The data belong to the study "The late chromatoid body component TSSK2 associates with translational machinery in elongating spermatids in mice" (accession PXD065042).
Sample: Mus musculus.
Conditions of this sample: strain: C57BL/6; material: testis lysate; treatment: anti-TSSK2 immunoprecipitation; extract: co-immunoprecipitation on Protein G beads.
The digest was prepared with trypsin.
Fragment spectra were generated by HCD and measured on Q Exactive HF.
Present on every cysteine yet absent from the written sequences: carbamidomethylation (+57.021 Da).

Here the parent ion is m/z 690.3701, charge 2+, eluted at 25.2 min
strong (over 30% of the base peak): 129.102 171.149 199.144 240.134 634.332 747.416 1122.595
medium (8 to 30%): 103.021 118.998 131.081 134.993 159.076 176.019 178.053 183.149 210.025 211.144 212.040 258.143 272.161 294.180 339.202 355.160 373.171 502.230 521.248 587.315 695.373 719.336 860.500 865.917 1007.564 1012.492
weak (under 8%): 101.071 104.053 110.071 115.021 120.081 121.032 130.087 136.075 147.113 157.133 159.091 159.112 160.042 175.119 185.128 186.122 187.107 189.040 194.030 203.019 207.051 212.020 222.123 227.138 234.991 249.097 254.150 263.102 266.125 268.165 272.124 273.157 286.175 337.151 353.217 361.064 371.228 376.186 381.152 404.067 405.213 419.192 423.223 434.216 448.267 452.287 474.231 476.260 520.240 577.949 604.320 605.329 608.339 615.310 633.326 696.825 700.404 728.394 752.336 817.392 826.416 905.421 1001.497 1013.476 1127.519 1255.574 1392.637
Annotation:
y(1)+ +R 175.119
y(3)+ +CV 434.216
y(4)+ +S 521.248
y(5)+ +L 634.332
y(6)+ +I 747.416
y(7)+ +I 860.500
y(8)+ +F 1007.564
y(9)+ +D 1122.595
b(2)+ +EK 258.143
b(3)+ +D 373.171
b(4)+ +F 520.240
b(5)+ +I 633.326
b(2)-H2O+ 240.134
b(3)-H2O+ 355.160
b(4)-H2O+ 502.230
b(5)-H2O+ 615.310
b(6)-H2O+ 728.394
a(5)+ 605.329
int. DFI 376.186
immonium F 120.081
Suggested sequence: EKDFIILSCVR, near certain, 99%
Molecular formula: C61H102N16O18S
Monoisotopic mass: 1378.7279 Da
Precursor error: -1.6 ppm
Share of listed intensity explained: 31%
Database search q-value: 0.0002
Source protein: Regulator of nonsense transcripts 1 (Upf1, Q9EPU0)
Position in protein: 839-849
Precursor neutral mass: 1378.726 Da
Stretches of unproven order: E1-K2, C9-V10